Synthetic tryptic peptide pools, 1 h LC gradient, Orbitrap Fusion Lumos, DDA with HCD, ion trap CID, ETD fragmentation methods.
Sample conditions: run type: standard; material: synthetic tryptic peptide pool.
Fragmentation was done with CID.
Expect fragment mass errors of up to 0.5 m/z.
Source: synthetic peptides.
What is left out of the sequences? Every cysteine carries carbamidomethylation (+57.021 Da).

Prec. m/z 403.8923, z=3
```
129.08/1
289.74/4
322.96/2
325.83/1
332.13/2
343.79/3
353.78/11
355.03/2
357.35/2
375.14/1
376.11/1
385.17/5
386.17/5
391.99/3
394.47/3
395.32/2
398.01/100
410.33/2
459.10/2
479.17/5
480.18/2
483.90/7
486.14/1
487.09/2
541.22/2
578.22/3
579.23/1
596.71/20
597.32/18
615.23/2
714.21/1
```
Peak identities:
| m/z | ion |
|---|---|
| 479.17 | y4 |
| 578.22 | y5 |
| 289.74 | y5^2 |
| 353.78 | y6^2 |
| 483.90 | y8^2 |
| 487.09 | b4-NH3 |
| 398.01 | p-H2O^3 |
| 480.18 | y4 M+1 |
ID: QDFLKVFQGK
Estimated confidence: confident
Calculated monoisotopic mass: 1208.6554 Da
Precursor error: -0.2 ppm
Bond coverage: 4 of 9
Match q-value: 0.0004
Specificity: one end was not made by the enzyme
Order not shown by the fragments: Q1-D2, F3-L4, F7-K10